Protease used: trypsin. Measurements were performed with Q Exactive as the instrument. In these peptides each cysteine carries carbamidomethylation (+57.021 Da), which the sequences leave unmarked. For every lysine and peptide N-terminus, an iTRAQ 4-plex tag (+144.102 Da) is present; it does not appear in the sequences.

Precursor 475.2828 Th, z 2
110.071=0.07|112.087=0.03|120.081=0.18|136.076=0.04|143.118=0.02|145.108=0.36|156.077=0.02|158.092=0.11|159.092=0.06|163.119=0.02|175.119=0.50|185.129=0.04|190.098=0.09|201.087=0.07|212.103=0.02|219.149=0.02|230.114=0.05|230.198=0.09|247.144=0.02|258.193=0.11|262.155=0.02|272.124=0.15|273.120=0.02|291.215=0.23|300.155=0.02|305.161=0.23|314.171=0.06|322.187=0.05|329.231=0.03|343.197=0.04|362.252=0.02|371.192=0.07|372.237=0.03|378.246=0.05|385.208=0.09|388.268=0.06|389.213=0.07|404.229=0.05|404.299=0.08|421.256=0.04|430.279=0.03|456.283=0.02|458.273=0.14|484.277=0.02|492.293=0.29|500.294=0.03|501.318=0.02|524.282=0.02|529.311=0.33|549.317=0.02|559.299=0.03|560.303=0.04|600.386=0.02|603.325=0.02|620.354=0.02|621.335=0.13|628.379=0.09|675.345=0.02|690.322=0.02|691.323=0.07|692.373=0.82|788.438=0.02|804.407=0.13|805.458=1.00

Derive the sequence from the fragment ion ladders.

Taking the precursor at m/z 475.2828 with its charge of 2+, we get a neutral mass of 948.551 Da.

y ladder, read from the C-terminal end, beginning with water plus a proton (19.018):
y1 175.119: +156.101 = R
y2 322.187: +147.068 = F
y3 421.256: +99.069 = V
y4 492.293: +71.037 = A
y5 621.335: +129.042 = E
y6 692.373: +71.038 = A
Delta mass, final y ion to intact peptide (MH+): 257.19 = L/I with the terminal +144.10

b fragments, read from the N-terminus, starting with one proton (1.007):
b1 258.193: +257.186 = L/I with the terminal +144.10
b2 329.231: +71.038 = A
b3 458.273: +129.042 = E
b4 529.311: +71.038 = A
b5 628.379: +99.068 = V
Delta mass, final b ion to full peptide (MH+ minus water): 303.17 = a gap, perhaps F + R

Match: IAEAVFR, calculated mass 948.551 Da. These steps cannot tell L from I.

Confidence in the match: 99%
Peak annotations: 112.09 imm R-NH3, 120.08 imm F, 145.11 intact tag, 158.09 y1-NH3, 175.12 y1, 201.09 int AE, 219.15 int VF-CO, 230.20 a1, 247.14 int VF, 258.19 b1, 272.12 int AEA, 300.16 int EAV, 305.16 y2-NH3, 322.19 y2, 329.23 b2, 371.19 int AEAV, 404.23 y3-NH3, 421.26 y3, 430.28 a3, 458.27 b3, 492.29 y4, 501.32 a4, 529.31 b4, 600.39 a5, 603.33 y5-H2O, 621.34 y5, 628.38 b5, 675.35 y6-NH3, 692.37 y6